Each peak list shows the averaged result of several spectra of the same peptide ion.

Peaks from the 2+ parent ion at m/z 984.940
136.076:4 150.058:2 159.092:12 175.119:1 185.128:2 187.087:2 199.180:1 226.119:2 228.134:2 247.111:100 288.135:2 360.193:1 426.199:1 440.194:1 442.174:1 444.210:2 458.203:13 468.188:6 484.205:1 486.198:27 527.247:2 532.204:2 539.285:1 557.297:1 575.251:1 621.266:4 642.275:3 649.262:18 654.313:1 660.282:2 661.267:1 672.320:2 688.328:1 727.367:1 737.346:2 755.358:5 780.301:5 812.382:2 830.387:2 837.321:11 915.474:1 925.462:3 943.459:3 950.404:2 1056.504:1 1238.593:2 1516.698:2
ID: Q[Gln->pyro-Glu]STWYMGLGTDIDTGLPM
Posterior probability: 90%
Runners-up: nothing close
Modified residues: cyclisation to pyroglutamate on Q1
Chemical formula: C87H129N19O29S2
Calculated monoisotopic mass: 1967.8645 Da
Source protein: Nucleoside-specific channel-forming protein Tsx (tsx, P0A927)
Residues: 142-159
Taxon: Escherichia coli
Order not fixed by the main ion series: Q1-W4, G9-G15
Peak annotations: {"136.076": "imm Y", "150.058": "y1", "159.092": "imm W", "228.134": "internal-GLG", "247.111": "y2", "288.135": "internal-TW", "360.193": "y3", "458.203": "a4", "468.188": "b4-H2O", "486.198": "b4", "621.266": "a5", "649.262": "b5", "780.301": "b6", "837.321": "b7", "950.404": "b8"}

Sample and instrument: Species: Escherichia coli. The fragmentation method was HCD.